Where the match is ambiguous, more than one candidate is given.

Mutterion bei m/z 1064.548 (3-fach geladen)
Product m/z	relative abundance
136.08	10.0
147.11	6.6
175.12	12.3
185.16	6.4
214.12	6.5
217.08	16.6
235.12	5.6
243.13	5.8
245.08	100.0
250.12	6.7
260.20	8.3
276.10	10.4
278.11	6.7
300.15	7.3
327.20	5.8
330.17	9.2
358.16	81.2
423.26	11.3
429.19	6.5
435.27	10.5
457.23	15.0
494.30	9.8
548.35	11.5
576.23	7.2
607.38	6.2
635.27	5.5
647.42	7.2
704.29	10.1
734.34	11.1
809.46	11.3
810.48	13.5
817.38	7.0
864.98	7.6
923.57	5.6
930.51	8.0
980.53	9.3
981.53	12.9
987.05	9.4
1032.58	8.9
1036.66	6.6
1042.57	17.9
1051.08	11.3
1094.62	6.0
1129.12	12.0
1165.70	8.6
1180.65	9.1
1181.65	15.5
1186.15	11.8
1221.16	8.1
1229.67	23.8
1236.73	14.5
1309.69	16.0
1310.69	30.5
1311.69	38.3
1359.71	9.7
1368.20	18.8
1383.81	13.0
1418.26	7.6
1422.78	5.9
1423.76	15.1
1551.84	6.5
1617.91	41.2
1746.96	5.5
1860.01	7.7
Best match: DELVNYSNGVQLNQPHFAELLYVIFIR 90%
Theoretical neutral mass: 3190.6451 Da; Share of listed intensity explained: 65%; Bond coverage: 20 of 26; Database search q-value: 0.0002; Neutral mass: 3190.622 Da; Residues the ladder does not order: D1-E2, N5-Y6, G9-V10, N13-Q14, P15-H16, F25-I26
Interpreted peaks:
136.08	immonium Y
175.12	y1
214.12	internal VN
217.08	a2
235.12	internal PH
243.13	internal EL
245.08	b2
250.12	internal NY-CO
278.11	internal NY
327.20	internal LVN
330.17	a3
358.16	b3
435.27	y3
457.23	b4
548.35	y4
647.42	y5
734.34	b6
809.46	y13++
810.48	y6
864.98	y14-NH3++
923.57	y7
930.51	y15++
987.05	y16++
1036.66	y8
1042.57	y17-NH3++
1051.08	y17++
1129.12	y19++
1165.70	y9
1186.15	y20++
1221.16	y21-NH3++
1229.67	y21++
1236.73	y10
1359.71	y23-NH3++
1383.81	y11
1617.91	y13
1860.01	y15

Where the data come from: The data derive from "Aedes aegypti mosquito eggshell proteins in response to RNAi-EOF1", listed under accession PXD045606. The sample under study is from Aedes aegypti aegypti. Recorded for this sample: material: eggshell from mature ovarian follicles; extract: 6 M guanidine hydrochloride extraction, gel band; time: 4 days after blood meal. The digestion used trypsin. These spectra were measured on Q Exactive Plus.